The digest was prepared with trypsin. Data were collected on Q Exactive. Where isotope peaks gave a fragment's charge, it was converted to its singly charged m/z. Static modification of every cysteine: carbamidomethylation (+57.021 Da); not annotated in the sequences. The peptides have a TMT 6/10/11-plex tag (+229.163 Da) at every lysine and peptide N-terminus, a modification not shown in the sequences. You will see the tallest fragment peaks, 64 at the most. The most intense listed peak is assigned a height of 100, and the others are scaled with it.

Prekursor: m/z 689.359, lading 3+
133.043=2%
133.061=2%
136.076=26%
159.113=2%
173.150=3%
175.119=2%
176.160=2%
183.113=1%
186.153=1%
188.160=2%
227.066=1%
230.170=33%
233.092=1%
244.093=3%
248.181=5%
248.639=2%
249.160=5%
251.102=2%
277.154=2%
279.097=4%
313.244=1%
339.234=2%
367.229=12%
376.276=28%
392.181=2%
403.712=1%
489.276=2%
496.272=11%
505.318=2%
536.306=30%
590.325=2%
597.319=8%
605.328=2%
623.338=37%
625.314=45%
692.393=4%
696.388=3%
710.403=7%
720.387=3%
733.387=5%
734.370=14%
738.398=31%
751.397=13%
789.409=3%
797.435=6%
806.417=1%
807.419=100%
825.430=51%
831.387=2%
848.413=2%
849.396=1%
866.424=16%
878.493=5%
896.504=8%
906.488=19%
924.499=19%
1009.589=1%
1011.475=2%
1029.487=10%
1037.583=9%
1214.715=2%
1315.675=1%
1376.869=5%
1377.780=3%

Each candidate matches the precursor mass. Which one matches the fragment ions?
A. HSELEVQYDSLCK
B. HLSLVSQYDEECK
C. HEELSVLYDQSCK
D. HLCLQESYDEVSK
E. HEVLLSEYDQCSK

HEELSVLYDQSCK, option C.

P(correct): 99%
Peaks accounted for: 133.043 Imm-C(cam), 136.076 Imm-Y, 230.170 tag ion, 244.093 internal DQ, 248.639 b2²⁺, 249.160 internal LY-CO, 251.102 internal YD-CO, 277.154 internal LY, 279.097 internal YD, 339.234 a1, 367.229 b1, 376.276 y1, 392.181 internal LYD, 496.272 b2, 536.306 y2, 597.319 a3, 605.328 y3-H2O, 623.338 y3, 625.314 b3, 710.403 a4, 720.387 b4-H2O, 733.387 y4-H2O, 734.370 y4-NH3, 738.398 b4, 751.397 y4, 797.435 a5, 807.419 b5-H2O, 825.430 b5, 848.413 y5-H2O, 849.396 y5-NH3, 866.424 y5, 896.504 a6, 906.488 b6-H2O, 924.499 b6, 1009.589 a7, 1011.475 y6-H2O, 1029.487 y6, 1037.583 b7, 1315.675 b9